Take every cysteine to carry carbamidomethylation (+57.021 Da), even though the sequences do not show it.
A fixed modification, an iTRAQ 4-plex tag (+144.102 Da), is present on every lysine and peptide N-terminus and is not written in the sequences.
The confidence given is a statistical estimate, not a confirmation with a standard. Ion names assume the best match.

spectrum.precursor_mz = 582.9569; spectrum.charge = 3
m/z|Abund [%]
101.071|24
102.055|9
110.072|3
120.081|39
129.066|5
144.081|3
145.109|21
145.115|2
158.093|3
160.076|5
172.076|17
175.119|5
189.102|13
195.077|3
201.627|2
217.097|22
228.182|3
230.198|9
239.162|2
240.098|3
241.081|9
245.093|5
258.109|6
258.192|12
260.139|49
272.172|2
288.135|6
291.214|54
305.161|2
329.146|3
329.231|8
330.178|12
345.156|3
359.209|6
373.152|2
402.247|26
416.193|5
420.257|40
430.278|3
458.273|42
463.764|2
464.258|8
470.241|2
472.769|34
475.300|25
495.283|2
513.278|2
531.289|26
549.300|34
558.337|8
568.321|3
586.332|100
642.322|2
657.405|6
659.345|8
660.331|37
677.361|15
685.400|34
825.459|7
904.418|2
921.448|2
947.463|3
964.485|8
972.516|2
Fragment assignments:
- y1 +K, 291.21
- y2 +E, 420.26
- y3 +E, 549.30
- y4 +Q, 677.36
- b1 +I, 258.19
- b2 +A, 329.23
- b3 +E, 458.27
- b4 +Q, 586.33
- b5 +V, 685.40
- y2-H2O, 402.25
- y2-H2O++, 201.63
- y3-H2O, 531.29
- y4-H2O, 659.35
- y4-NH3, 660.33
- y4-H2O++, 330.18
- y7-H3PO4, 964.49
- b4-H2O, 568.32
- b7-H3PO4, 825.46
- a1, 230.20
- a3, 430.28
- a4, 558.34
- a5, 657.41
- int EQ-H2O, 240.10
- int EQ, 258.11
- int AEQ, 329.15
- immonium Q, 101.07
- immonium E, 102.06
- immonium F, 120.08
- cleaved tag, 145.11
Assignment: IAEQVAS(ph)FQEEK
Chance of being right: 0.99
Close rivals: none close
Calculated monoisotopic mass: 1745.8481 Da | Intensity explained: 69% | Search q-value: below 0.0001 | From protein: Catenin alpha-1 (Ctnna1, P26231) | Protein positions: 684-695 | Precursor neutral mass: 1745.849 Da | Stretches of unproven order: A6-F8

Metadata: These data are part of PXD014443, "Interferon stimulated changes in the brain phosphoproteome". The sample is from Mus musculus. Recorded for this sample: material: primary astrocytes; extract: singly phosphorylated peptides; fraction: 2. Proteolytic enzyme: trypsin. Analysis was carried out on Q Exactive.